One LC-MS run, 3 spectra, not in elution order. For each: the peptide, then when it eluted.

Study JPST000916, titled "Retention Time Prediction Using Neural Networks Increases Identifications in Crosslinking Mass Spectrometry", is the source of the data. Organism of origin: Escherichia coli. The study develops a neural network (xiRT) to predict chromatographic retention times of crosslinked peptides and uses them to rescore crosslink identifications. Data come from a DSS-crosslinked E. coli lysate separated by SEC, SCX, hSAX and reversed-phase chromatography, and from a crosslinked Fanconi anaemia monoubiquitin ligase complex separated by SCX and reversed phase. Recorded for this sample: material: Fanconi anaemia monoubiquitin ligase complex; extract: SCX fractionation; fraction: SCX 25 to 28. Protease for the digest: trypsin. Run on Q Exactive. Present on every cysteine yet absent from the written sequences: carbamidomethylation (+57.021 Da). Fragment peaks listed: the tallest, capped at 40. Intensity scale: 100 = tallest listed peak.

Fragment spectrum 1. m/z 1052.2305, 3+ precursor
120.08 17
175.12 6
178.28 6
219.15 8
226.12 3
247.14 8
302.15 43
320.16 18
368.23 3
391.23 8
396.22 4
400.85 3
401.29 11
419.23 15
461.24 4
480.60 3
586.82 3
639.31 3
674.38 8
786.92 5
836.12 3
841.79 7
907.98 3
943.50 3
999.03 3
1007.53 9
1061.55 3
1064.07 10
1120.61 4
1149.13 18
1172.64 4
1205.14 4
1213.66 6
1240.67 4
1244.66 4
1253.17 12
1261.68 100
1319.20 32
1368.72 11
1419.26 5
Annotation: 120.08 imm F; 175.12 y1; 219.15 int FV-CO; 226.12 int PQ; 247.14 int FV; 302.15 b3-H2O; 320.16 b3; 391.23 a4; 396.22 int PQGI; 401.29 y3; 419.23 b4; 461.24 int FVVD; 586.82 y11(2+); 674.38 y6; 786.92 y15(2+); 907.98 y17(2+); 943.50 y18(2+); 999.03 y19-NH3(2+); 1007.53 y19(2+); 1064.07 y20(2+); 1120.61 y21(2+); 1149.13 y22(2+); 1172.64 y11; 1253.17 y24-NH3(2+); 1261.68 y24(2+); 1319.20 y25(2+); 1368.72 y26(2+)
Top candidate: ATFVVDPQGIIQAIEVTAEGIGRDASDLLR
ID confidence: secure
Runners-up: none
RT (min): 99.8

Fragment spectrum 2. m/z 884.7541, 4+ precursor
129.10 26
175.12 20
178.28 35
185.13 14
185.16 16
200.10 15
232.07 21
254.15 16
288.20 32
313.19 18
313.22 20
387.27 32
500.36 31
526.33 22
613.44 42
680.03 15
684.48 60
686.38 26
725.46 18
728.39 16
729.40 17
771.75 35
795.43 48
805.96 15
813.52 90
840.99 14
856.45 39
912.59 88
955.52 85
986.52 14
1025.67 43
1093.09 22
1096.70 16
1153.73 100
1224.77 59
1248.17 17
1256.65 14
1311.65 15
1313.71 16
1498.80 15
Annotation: 175.12 y1; 185.13 int AI; 200.10 int QA; 288.20 y2; 313.19 int AGAL; 313.22 b3; 387.27 y3; 500.36 y4; 526.33 b5; 613.44 y5; 684.48 y6; 728.39 b7; 813.52 y7; 856.45 b8; 912.59 y8; 955.52 b9; 1025.67 y9; 1096.70 y10; 1153.73 y11; 1224.77 y12
Top candidate: KAINVSDQVPAKTTLLM(+15.99)ATGQQAGALVEALLVLR
ID confidence: secure
Runners-up: none
RT (min): 73.6

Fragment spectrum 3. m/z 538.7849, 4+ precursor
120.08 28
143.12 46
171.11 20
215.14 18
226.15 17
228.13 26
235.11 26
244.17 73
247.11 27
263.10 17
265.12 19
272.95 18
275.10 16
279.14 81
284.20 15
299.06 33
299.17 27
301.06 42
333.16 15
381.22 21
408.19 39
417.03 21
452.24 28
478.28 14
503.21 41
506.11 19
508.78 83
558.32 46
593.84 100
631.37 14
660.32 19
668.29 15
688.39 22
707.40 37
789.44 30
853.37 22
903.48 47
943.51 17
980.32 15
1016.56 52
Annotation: 120.08 imm F; 143.12 int GI-CO; 171.11 int GI; 226.15 y2-H2O; 228.13 int LN; 235.11 int DF-CO; 244.17 y2; 263.10 int DF; 265.12 a2; 275.10 b2-H2O; 284.20 int IAV; 299.17 int AGGI; 333.16 int FAGG; 381.22 y3; 452.24 y8(2+); 503.21 b4-H2O; 508.78 y9(2+); 558.32 y10(2+); 593.84 y11(2+); 631.37 y5; 668.29 b5; 688.39 y6; 707.40 y14(2+); 789.44 y7; 853.37 b8; 903.48 y8; 1016.56 y9
Top candidate: EYLDFAGGIAVLNTGHLHPK
ID confidence: secure
Runners-up: none
RT (min): 49.9